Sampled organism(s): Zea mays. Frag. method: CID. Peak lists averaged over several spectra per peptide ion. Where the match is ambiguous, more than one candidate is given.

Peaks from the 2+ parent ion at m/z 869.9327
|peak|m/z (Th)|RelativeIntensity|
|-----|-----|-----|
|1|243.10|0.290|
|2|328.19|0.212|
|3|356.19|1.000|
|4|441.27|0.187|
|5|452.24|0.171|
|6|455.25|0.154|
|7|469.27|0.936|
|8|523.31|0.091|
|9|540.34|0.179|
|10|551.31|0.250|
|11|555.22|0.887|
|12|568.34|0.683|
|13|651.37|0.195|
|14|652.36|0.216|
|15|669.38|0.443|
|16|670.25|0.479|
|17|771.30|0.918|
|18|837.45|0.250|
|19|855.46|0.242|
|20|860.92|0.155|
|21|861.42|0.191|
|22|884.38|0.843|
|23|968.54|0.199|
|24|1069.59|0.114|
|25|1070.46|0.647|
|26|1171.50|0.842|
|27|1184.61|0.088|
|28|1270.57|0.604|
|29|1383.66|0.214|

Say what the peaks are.
y5	555.22
y6 +D	670.25
y7 +T	771.30
y8 +I	884.38
y9 +W	1070.46
y10 +T	1171.50
y11 +V	1270.57
y12 +I	1383.66
b3 +NAG	243.10
b4 +L	356.19
b5 +I	469.27
b6 +V	568.34
b7 +T	669.38
b8 +W	855.46
b9 +I	968.54
b10 +T	1069.59
b11 +D	1184.61
b5-NH3	452.24
b6-NH3	551.31
b7-H2O	651.37
b7-NH3	652.36
b8-H2O	837.45
a4	328.19
a5	441.27
a6	540.34
precursor-H2O++	860.92
precursor-H2O++ isotope	861.42

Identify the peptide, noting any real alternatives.
NAGLIVTWITDPMHGN
Chance of being right: 99%

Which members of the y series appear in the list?
y5, y6, y7, y8, y9, y10, y11 and y12.

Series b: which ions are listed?
b3, b4, b5, b6, b7, b8, b9, b10 and b11.

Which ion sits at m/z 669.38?
m/z 669.38 is assigned as b7, that is, the first 7 residues (NAGLIVT), charge 1+.